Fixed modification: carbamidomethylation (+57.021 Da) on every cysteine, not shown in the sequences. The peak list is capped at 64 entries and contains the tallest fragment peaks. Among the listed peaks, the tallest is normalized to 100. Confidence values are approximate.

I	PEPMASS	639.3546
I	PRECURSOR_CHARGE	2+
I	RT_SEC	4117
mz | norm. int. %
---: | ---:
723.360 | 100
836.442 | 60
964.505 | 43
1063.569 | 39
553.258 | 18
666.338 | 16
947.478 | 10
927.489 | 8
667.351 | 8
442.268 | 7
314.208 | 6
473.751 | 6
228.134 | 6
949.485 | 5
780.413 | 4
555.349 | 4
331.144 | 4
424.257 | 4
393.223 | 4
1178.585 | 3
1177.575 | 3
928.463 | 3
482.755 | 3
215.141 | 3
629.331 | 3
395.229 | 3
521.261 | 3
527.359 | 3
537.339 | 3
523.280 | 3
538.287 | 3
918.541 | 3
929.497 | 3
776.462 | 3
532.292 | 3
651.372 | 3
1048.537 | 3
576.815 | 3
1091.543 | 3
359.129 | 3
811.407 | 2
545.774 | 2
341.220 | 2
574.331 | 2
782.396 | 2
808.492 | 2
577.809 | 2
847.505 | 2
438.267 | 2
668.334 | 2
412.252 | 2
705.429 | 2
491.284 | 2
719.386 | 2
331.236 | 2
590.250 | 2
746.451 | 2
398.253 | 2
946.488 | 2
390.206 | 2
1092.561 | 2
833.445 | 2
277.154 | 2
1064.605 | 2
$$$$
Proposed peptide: TIVQLGLCAFR (secure, 99%)
Modified residues: only the fixed ones
Calculated mass: 1276.6962 Da
Mass error: -1.2 ppm
Explained intensity: 74%
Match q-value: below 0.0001
Observed mass: 1276.695 Da
Order not fixed by the main ion series: T1-I2, A9-R11
Assignments:
- 723.360: y6
- 836.442: y7
- 964.505: y8
- 1063.569: y9
- 553.258: y4
- 666.338: y5
- 947.478: y8-NH3
- 442.268: b4
- 314.208: b3
- 228.134: internal-VQ
- 555.349: b5
- 331.144: internal-GLC
- 424.257: b4-H2O
- 393.223: y3
- 482.755: y8++
- 215.141: b2
- 527.359: a5
- 537.339: b5-H2O
- 532.292: y9++
- 341.220: internal-IVQ
- 412.252: internal-QLGL

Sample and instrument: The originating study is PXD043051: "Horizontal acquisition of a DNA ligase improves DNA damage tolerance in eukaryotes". Species of origin: Adineta vaga. Recorded for this sample: material: whole animal soluble protein extract. Digestion protease: trypsin. The mass spectrometer used for acquisition was timsTOF Pro.